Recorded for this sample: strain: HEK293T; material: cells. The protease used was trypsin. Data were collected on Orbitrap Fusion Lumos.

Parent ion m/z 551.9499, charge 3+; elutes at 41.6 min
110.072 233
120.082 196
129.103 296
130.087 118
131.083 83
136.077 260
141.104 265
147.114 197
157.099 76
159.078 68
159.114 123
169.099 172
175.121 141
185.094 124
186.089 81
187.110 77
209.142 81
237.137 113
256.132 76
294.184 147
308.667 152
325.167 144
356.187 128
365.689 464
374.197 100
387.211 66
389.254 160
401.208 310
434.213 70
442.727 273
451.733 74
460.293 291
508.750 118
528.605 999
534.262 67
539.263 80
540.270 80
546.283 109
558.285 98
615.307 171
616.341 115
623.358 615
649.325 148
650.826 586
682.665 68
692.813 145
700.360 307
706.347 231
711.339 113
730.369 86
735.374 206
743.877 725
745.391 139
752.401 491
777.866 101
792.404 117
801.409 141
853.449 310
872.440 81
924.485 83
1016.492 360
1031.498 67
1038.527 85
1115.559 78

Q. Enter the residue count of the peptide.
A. Residues: 14.

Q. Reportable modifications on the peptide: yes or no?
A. No modifications to list.

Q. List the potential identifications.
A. HVHLENATEYATLR, probability 99%

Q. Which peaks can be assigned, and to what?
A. 175.12 [y1 +R], 389.25 [y3 +TL], 460.29 [y4 +A], 623.36 [y5 +Y], 752.40 [y6 +E], 853.45 [y7 +T], 924.49 [y8 +A], 1038.53 [y9 +N], 237.14 [b2 +HV], 374.20 [b3 +H], 308.67 [b5^2 +LE], 730.37 [b6 +N], 365.69 [b6^2], 801.41 [b7 +A], 401.21 [b7^2], 451.73 [b8^2 +T], 1031.50 [b9 +E], 735.37 [y6-17], 700.36 [y12-18^2], 356.19 [b3-18], 442.73 [b8-18^2], 209.14 [a2], 546.28 [parent-17^3], 186.09 [internal-NA], 110.07 [H immonium], 136.08 [Y immonium]
Another precursor seems to contribute: APSVANVGSHC(cam)DLSLK [z=3] - 147.11 [y1], 169.10 [b2], 256.13 [b3], 872.44 [y7], 1016.49 [y9], 1115.56 [y10]